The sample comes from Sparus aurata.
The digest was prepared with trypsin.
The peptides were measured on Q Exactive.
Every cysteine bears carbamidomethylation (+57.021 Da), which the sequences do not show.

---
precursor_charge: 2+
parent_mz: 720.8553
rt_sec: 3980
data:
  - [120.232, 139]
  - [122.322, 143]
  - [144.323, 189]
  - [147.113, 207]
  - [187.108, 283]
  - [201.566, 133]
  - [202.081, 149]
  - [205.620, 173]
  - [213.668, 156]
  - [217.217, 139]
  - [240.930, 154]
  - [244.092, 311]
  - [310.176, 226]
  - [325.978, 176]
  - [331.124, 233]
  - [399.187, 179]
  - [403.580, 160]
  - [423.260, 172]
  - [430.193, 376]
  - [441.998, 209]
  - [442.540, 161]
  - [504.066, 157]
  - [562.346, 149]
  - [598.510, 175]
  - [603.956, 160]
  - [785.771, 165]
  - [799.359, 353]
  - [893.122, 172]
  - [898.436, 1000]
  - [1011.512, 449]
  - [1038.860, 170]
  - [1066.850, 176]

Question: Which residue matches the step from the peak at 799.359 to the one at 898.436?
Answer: A gap of 99.077 fits valine (V), residue mass 99.068.

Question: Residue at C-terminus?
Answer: K, that is, lysine.

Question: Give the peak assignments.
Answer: 147.113 y1, 310.176 y2, 423.260 y3, 799.359 y6, 898.436 y7, 1011.512 y8, 187.108 b2, 430.193 b4, 202.081 int SN, 244.092 int NE, 331.124 int SNE

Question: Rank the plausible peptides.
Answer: VSNEIVDTCLYK, probability 0.99

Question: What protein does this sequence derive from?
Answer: Protein phosphatase 1A (PPM1A, A0A671WF98), residues 268 to 279.

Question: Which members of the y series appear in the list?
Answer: y1, y2, y3, y6, y7 and y8.

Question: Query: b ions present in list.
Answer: b2 and b4.

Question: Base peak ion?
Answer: The peak at m/z 898.436 is the ion y7, which here means the last 7 residues (VDTCLYK), charge 1+.